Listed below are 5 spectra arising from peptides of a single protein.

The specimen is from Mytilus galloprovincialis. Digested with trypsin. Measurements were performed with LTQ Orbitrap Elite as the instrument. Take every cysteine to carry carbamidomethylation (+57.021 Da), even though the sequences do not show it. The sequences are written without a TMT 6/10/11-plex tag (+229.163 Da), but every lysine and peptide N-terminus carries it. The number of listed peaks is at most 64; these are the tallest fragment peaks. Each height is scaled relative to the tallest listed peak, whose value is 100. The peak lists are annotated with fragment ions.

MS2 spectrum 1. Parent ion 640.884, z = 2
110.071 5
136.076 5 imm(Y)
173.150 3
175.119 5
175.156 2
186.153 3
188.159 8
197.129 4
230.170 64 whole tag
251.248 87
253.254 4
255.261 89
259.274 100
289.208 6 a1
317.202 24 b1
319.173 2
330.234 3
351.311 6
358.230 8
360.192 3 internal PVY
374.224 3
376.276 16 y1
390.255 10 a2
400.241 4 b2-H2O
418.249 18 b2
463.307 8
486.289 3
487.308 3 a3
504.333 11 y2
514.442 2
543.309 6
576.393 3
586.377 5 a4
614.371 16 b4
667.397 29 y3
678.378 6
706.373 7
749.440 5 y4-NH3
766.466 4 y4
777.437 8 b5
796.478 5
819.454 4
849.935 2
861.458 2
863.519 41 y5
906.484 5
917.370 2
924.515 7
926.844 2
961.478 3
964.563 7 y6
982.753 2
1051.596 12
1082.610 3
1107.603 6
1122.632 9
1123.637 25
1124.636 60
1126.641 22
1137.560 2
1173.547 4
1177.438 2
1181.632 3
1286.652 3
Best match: STPVYQK
Probability: 99%
Not ruled out: none

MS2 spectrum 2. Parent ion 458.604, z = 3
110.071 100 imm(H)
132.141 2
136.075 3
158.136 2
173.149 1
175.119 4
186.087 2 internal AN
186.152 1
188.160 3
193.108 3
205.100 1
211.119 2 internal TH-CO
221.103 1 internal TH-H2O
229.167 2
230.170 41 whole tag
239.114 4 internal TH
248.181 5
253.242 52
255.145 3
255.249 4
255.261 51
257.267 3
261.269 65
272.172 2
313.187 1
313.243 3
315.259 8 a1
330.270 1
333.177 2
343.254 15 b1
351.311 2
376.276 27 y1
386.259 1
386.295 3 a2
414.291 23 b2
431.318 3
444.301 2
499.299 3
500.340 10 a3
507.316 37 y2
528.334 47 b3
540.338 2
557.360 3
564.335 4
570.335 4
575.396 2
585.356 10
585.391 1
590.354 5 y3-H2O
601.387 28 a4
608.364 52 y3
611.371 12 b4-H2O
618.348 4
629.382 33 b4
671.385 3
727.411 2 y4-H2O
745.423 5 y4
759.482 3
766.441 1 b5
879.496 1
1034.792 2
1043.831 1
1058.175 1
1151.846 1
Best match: LANTHTMK
Probability: 99%
Not ruled out: none

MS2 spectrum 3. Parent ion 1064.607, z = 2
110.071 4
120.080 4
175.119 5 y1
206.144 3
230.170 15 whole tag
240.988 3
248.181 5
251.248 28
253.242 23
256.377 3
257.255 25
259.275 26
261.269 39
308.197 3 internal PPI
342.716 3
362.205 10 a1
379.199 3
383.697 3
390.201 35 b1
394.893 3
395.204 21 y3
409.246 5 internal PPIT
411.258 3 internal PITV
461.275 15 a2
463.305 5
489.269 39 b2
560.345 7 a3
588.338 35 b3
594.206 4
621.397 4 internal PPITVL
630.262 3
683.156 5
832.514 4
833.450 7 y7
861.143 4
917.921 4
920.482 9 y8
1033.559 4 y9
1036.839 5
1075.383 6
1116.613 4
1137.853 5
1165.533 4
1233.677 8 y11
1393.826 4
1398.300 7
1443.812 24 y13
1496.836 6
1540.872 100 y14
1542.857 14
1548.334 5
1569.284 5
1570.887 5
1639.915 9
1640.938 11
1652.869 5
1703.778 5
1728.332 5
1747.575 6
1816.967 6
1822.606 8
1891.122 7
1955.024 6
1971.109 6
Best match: CVVPPITVLSPILDYGR
Probability: 99%
Not ruled out: none

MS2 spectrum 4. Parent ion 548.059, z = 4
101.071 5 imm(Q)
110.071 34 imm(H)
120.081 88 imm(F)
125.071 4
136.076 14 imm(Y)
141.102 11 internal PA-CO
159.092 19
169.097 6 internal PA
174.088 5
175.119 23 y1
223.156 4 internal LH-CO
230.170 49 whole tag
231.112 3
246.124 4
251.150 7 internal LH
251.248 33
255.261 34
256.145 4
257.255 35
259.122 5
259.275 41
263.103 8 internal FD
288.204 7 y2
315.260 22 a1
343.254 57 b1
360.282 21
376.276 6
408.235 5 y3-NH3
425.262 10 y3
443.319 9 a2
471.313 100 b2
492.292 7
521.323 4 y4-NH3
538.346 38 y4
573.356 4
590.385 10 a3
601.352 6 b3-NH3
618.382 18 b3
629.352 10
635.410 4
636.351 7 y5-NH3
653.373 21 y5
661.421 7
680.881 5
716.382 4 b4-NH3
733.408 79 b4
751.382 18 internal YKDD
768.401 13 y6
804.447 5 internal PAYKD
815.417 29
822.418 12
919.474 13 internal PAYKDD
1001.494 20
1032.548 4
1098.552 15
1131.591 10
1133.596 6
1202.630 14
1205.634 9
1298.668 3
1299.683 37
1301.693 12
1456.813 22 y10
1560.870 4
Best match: IQFDPAYKDDLHIR
Probability: 99%
Not ruled out: none

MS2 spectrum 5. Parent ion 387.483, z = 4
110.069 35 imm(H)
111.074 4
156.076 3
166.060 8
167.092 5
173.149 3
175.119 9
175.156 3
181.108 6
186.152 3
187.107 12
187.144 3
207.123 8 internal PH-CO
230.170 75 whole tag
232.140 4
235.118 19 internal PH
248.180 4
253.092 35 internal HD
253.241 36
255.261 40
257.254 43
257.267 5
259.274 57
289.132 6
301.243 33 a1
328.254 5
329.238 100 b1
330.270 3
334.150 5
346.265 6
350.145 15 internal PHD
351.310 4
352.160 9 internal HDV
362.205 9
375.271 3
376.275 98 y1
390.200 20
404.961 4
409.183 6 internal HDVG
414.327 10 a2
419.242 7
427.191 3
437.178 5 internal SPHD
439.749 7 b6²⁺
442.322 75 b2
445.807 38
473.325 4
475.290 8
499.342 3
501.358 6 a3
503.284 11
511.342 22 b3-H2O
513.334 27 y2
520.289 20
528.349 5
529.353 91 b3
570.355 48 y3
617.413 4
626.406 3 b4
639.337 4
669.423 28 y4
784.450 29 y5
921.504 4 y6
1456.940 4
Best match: VISPHDVGHK
Probability: 99%
Not ruled out: none

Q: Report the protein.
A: Hydrocephalus-inducing protein (MGAL_10B001985, A0A8B6ER63).